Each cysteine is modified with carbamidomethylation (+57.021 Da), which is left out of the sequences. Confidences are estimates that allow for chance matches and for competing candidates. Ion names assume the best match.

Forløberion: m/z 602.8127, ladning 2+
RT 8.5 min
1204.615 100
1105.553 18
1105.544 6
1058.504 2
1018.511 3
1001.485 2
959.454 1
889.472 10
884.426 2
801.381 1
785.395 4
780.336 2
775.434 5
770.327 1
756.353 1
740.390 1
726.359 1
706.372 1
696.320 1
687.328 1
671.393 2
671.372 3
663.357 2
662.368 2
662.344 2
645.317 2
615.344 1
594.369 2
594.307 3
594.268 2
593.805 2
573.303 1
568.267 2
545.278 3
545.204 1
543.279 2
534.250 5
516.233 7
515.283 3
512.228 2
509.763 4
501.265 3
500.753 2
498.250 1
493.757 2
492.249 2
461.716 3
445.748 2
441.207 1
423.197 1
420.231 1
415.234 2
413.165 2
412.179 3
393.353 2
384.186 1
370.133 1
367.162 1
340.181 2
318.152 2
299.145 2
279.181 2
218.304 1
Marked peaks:
534.250	y5
662.344	y6
775.434	y7
889.472	y8
1018.511	y9
509.763	y9^2
1105.544	y10
543.279	b5
671.372	b6
1001.485	b9
1058.504	b10
516.233	y5-18
645.317	y6-17
500.753	y9-18^2
412.179	b4-18
413.165	b4-17
515.283	a5
593.805	precursor-18^2
1204.615	precursor
Shortlist:
* VSENLKDNTGK (confident, 99%)
Mods: none; Calculated mass: 1203.6095 Da; Mass error: +1.1 ppm; Intensity explained: 64%; Backbone bonds with an ion: 8 of 10; Source protein: Delta-aminolevulinic acid dehydratase (SAMN05444388_108133, A0A1M5RFL4); Protein's organism: Flavobacterium johnsoniae; Residues whose order the peaks leave open: D7-T9

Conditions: In terms of species, the sample is from Flavobacterium johnsoniae. Conditions of this sample: medium: CYE medium. The protease here was trypsin. MS instrument: timsTOF Pro.